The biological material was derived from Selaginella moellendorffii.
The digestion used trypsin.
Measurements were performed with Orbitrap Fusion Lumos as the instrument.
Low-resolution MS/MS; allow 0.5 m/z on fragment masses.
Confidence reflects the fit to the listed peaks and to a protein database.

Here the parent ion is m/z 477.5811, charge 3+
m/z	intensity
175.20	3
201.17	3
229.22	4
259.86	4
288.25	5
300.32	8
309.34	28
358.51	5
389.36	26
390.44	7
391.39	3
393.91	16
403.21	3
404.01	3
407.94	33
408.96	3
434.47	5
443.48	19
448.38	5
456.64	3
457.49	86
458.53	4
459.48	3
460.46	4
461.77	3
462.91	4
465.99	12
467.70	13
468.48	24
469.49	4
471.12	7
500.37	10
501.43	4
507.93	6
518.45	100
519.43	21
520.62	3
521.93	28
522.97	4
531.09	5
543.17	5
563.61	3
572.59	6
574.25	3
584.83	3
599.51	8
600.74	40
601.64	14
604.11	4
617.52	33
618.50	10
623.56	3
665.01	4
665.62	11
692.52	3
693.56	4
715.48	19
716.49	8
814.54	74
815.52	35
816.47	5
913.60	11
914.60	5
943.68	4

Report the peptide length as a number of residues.
It contains 12 residues.

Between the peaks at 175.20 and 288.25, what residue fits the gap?
The two peaks differ by 113.05; this matches leucine or isoleucine (L/I), residue mass 113.08.

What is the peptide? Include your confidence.
VAHYEDVVETLR [near certain]

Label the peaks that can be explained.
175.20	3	y1
201.17	3	?
229.22	4	?
259.86	4	?
288.25	5	y2
300.32	8	?
309.34	28	y5^2+
358.51	5	?
389.36	26	y3
390.44	7	y3 isotope
391.39	3	?
393.91	16	?
403.21	3	?
404.01	3	?
407.94	33	b7^2+
408.96	3	?
434.47	5	?
443.48	19	?
448.38	5	?
456.64	3	?
457.49	86	b8^2+
458.53	4	?
459.48	3	?
460.46	4	?
461.77	3	?
462.91	4	?
465.99	12	?
467.70	13	?
468.48	24	?
469.49	4	?
471.12	7	?
500.37	10	y4-H2O
501.43	4	?
507.93	6	?
518.45	100	y4
519.43	21	y4 isotope
520.62	3	?
521.93	28	b9^2+
522.97	4	?
531.09	5	?
543.17	5	?
563.61	3	?
572.59	6	?
574.25	3	?
584.83	3	?
599.51	8	y5-H2O
600.74	40	?
601.64	14	?
604.11	4	?
617.52	33	y5
618.50	10	y5 isotope
623.56	3	?
665.01	4	?
665.62	11	?
692.52	3	?
693.56	4	?
715.48	19	b6
716.49	8	?
814.54	74	b7
815.52	35	b7 isotope
816.47	5	?
913.60	11	b8
914.60	5	b8 isotope
943.68	4	?

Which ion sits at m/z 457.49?
m/z 457.49: b8^2+, the first 8 residues (VAHYEDVV), charge 2+.